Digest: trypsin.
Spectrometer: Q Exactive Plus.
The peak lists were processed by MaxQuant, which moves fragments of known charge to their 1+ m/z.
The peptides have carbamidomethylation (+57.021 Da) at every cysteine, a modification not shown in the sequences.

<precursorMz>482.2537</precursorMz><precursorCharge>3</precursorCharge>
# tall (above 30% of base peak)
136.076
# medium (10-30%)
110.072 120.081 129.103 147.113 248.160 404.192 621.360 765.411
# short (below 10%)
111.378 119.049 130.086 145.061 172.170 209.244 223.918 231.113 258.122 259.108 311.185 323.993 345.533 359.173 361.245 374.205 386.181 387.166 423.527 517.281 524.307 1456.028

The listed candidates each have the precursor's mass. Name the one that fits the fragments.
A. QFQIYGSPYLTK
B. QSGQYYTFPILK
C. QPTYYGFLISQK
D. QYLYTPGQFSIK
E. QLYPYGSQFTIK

A; QFQIYGSPYLTK.

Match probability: 0.99
Peak labels:
imm F 120.08
y1-H2O 129.10
y1-NH3 130.09
imm Y 136.08
int. GS 145.06
y1 147.11
y2 248.16
b2-H2O 258.12
b2-NH3 259.11
y5(2+) 311.19
y3 361.25
y7-H2O(2+) 374.21
b3-H2O 386.18
b3-NH3 387.17
b3 404.19
b4 517.28
y4 524.31
y5 621.36
y7 765.41